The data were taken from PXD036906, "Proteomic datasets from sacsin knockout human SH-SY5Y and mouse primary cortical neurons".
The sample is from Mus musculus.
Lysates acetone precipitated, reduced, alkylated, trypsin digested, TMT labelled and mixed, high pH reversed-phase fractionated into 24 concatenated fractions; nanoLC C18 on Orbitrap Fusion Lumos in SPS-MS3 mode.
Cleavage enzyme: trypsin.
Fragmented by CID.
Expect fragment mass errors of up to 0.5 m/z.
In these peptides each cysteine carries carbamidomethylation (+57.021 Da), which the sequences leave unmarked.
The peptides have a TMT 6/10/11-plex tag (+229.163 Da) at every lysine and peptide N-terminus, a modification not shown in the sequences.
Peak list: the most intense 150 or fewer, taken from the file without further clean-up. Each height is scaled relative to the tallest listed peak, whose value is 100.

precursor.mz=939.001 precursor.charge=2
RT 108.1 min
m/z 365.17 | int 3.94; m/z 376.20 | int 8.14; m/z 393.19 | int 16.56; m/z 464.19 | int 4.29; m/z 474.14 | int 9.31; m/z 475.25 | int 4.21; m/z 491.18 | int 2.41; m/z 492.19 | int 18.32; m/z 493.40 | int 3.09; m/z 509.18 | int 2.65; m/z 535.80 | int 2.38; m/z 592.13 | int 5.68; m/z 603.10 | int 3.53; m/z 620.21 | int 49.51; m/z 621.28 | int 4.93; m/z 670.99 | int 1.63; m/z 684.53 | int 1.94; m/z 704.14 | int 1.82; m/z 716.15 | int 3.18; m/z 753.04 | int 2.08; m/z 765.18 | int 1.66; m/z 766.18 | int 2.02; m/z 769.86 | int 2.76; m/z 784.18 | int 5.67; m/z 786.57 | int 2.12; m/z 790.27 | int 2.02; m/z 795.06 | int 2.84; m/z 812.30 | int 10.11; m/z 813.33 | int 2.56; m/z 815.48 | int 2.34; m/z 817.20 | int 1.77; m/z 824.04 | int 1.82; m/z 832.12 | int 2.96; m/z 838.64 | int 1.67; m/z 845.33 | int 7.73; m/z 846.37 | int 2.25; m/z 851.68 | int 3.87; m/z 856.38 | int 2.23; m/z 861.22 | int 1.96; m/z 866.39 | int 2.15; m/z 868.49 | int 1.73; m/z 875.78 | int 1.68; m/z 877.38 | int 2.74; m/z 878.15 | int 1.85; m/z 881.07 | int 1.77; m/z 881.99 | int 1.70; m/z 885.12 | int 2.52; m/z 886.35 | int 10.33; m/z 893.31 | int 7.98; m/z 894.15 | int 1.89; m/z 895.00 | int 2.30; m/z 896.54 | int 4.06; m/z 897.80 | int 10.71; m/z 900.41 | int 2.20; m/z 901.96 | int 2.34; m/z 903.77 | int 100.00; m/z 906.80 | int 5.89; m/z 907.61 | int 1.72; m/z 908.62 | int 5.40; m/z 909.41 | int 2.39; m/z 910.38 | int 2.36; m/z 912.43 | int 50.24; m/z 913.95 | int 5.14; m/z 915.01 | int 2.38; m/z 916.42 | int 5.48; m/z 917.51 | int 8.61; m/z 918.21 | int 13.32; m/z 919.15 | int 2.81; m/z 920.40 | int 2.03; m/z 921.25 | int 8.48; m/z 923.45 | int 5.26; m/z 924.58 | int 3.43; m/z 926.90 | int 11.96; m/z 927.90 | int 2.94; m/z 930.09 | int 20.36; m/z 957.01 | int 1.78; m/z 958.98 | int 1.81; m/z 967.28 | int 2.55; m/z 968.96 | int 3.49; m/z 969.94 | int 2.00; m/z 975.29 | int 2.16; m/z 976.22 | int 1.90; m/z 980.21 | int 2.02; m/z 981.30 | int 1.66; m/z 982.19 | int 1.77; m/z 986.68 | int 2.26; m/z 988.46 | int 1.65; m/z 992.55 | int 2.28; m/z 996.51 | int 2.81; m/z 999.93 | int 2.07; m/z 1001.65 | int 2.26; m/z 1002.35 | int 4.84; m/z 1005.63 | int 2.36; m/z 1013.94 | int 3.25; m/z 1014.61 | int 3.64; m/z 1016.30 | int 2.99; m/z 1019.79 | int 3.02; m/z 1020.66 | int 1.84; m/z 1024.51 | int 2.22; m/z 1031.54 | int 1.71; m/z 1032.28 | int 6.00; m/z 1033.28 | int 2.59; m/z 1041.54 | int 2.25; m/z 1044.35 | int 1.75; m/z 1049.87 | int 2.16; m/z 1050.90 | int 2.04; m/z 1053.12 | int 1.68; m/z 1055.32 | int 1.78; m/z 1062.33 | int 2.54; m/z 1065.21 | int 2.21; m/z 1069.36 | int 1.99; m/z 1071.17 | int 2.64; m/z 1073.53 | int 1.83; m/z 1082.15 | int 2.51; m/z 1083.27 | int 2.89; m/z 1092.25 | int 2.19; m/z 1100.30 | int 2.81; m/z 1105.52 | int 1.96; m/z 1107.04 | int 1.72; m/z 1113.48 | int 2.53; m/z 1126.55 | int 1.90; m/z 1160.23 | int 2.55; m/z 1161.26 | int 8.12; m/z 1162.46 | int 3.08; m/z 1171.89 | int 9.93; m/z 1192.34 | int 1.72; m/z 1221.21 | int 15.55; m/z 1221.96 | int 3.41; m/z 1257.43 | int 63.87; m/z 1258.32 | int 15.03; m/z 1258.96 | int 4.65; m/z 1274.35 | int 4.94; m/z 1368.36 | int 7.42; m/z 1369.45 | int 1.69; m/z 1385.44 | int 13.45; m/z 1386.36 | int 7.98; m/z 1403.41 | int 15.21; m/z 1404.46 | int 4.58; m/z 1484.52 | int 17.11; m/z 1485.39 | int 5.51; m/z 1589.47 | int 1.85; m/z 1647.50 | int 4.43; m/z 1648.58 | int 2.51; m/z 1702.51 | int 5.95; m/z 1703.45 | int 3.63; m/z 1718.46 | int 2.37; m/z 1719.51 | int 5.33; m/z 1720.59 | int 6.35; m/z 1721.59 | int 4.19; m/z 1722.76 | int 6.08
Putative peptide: YVQPQGCVLEWIR (0.99)
Formula: C83[13C]4H134N21[15N]O22S | Monoisotopic mass: 1875.9868 Da | Matched intensity: 35% | Bond coverage: 9 of 12 | Protein: Putative phospholipase B-like 2 (Plbd2, Q3TCN2) | Location: 341-353 | Taxon: Mus musculus | Precursor neutral mass: 1875.987 Da
Annotation: 716.15 is y5; 975.29 is y7; 1032.28 is y8; 1257.43 is y10; 1385.44 is y11; 1484.52 is y12; 393.19 is b1; 492.19 is b2; 620.21 is b3; 845.33 is b5; 1062.33 is b7; 1161.26 is b8; 1274.35 is b9; 1403.41 is b10; 365.17 is a1; 464.19 is a2; 592.13 is a3; 474.14 is y3 or b2-18; 930.09 is p-18^2; 621.28 is b3 isotope; 846.37 is b5 isotope; 1033.28 is y8 isotope; 1258.32 is y10 isotope; 1404.46 is b10 isotope; 1485.39 is y12 isotope